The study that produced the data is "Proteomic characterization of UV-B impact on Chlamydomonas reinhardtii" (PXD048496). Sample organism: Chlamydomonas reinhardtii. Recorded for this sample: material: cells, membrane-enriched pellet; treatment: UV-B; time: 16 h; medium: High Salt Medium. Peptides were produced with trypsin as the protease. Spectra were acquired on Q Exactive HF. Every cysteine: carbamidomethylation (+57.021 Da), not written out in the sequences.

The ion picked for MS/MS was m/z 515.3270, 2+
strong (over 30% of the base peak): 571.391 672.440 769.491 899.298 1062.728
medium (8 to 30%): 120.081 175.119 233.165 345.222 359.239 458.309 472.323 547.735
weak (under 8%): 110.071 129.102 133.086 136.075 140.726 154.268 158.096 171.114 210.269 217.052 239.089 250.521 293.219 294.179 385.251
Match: FLPTLIGIR - 0.99
Modifications: none | Bond coverage: 6 of 8 | From protein: Thylakoid membrane protein (CHLRE_16g665250v5, A8JF87) | Position in protein: 184-192 | Organism: Chlamydomonas reinhardtii | Order not fixed by the main ion series: F1-L2, G7-I8
Matched peaks: F immonium 120.08; internal IG 171.11; y1 175.12; a2 233.17; y3 345.22; y7^2 385.25; y4 458.31; y5 571.39; y6 672.44; y7 769.49